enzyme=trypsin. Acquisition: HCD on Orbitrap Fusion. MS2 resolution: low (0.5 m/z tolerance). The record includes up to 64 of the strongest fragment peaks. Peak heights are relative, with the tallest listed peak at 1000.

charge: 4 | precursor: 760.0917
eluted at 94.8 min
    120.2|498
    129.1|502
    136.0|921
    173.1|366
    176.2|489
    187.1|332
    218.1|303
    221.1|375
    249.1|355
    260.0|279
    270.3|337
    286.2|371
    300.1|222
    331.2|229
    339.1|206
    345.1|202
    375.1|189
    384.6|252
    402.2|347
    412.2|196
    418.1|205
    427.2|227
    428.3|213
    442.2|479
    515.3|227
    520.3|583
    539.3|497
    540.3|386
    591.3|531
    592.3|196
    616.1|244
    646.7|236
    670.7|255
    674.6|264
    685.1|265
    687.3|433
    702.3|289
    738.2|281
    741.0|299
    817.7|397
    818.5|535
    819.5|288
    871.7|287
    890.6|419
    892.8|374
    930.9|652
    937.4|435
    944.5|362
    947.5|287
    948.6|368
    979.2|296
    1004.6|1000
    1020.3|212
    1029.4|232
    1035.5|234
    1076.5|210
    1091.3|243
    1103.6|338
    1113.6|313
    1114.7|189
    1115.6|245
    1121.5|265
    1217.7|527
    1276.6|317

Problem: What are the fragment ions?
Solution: y3 (427.2), y4 (540.3), y5 (687.3), y7 (944.5), y10 (1276.6), y15 2+ (890.6), y19 3+ (741.0), y23 3+ (892.8), b2 (249.1), b7 (818.5), a2 (221.1), b7 13C (819.5)

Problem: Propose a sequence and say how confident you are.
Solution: FTLDCTHPVEDGIM[Oxidation]DAANFEQFLHDR (high)

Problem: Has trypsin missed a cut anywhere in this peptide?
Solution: The peptide contains none.

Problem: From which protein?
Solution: Large ribosomal subunit protein eL22 (rpl22, P50886), residues 21 to 46; it is shared, with other genes numbering 1.